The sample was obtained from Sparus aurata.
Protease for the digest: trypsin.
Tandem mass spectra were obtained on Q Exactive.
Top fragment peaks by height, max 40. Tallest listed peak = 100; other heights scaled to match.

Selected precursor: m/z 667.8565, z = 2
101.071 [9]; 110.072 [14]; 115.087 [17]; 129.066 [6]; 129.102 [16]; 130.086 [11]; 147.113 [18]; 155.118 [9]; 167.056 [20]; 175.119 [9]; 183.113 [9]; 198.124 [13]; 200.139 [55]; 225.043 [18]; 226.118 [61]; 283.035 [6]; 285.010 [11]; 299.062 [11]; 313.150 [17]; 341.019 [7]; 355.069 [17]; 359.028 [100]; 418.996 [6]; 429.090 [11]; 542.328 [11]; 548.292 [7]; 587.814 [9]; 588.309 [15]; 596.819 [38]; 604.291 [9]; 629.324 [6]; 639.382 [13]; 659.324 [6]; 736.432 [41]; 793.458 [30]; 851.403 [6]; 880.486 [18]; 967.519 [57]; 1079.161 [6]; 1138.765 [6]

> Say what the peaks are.
147.113 (y1 +K) | 542.328 (y6) | 639.382 (y7 +P) | 736.432 (y8 +P) | 793.458 (y9 +G) | 880.486 (y10 +S) | 967.519 (y11 +S) | 548.292 (y12++ +Q) | 596.819 (y13++ +P) | 129.102 (y1-H2O) | 130.086 (y1-NH3) | 587.814 (y13-H2O++) | 588.309 (y13-NH3++) | 115.087 (a2) | 313.150 (int(PQS)) | 101.071 (immonium Q)

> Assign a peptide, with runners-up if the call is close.
AAPQSSGPPPAAGVK
Estimated probability: 99%

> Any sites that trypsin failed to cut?
Missed sites: 0.

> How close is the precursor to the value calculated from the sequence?
With a calculated m/z of 667.8568, the error comes to -0.4 ppm.

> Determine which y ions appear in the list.
y1, y6, y7, y8, y9, y10, y11, y12 and y13.